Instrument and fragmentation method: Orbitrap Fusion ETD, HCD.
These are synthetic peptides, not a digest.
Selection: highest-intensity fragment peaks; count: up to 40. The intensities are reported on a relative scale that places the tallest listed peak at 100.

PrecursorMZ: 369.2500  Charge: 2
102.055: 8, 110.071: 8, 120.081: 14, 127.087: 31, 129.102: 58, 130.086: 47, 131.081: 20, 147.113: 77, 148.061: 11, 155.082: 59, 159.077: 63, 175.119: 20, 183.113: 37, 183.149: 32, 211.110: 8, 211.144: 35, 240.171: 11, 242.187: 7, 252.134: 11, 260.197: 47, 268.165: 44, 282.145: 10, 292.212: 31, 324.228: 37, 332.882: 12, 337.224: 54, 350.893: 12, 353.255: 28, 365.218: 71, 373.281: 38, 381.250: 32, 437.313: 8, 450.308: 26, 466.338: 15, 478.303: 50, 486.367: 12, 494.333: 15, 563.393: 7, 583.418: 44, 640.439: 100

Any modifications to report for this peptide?
Yep: an acetaldehyde adduct on the N-terminus.

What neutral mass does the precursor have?
M = (m/z − 1.00728) × 2 = 736.485 Da.

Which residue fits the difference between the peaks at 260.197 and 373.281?
They sit 113.084 apart, and that matches leucine or isoleucine (L/I) (residue mass 113.084).

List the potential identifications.
[Delta:H(2)C(2)]-AGIPIIK (strong)

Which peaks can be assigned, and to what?
147.11 = y1+ +K, 260.20 = y2+ +I, 373.28 = y3+ +I, 583.42 = y5+ +IP, 292.21 = y5++, 640.44 = y6+ +G, 155.08 = b2+ +[Delta:H(2)C(2)]-AG, 268.17 = b3+ +I, 365.22 = b4+ +P, 478.30 = b5+ +I, 129.10 = y1-H2O+, 130.09 = y1-NH3+, 242.19 = y2-H2O+, 127.09 = a2+, 240.17 = a3+, 337.22 = a4+, 450.31 = a5+, 183.15 = int(IP-CO), 211.14 = int(IP), 324.23 = int(IPI), 381.25 = int(GIPI), 437.31 = int(IPII)

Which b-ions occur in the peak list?
b2, b3, b4 and b5.

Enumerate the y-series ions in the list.
y1, y2, y3, y5 and y6.

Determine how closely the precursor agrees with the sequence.
Computed m/z 369.2496, giving +1.0 ppm error.